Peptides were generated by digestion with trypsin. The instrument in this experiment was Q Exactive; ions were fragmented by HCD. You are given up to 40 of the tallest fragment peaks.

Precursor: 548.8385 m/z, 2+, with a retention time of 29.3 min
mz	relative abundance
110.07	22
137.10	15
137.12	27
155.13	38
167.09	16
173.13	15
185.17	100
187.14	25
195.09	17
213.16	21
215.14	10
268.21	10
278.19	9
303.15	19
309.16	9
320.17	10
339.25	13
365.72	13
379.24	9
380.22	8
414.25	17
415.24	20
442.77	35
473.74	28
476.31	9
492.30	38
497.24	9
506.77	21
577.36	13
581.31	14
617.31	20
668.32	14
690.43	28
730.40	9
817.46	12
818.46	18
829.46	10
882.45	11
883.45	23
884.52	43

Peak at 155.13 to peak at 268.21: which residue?
Gap: 113.08 | Match: leucine or isoleucine (L/I) | Residue mass: 113.08

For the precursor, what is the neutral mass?
From (m/z − 1.00728) × 2 we get 1095.662 Da.

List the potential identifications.
IVGHLTHALK[Label:13C(6)15N(2)], confident, 99%

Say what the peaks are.
* 155.13 = y1
* 268.21 = y2
* 339.25 = y3
* 476.31 = y4
* 577.36 = y5
* 690.43 = y6
* 414.25 = y7++
* 884.52 = y8
* 442.77 = y8++
* 492.30 = y9++
* 213.16 = b2
* 829.46 = b8
* 415.24 = b8++
* 137.12 = y1-H2O
* 185.17 = a2
* 167.09 = int GH-CO
* 187.14 = int LT-CO
* 195.09 = int GH
* 215.14 = int LT
* 110.07 = immonium H

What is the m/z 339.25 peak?
The signal at m/z 339.25 is annotated y3: the last 3 residues (ALK), charge 1+.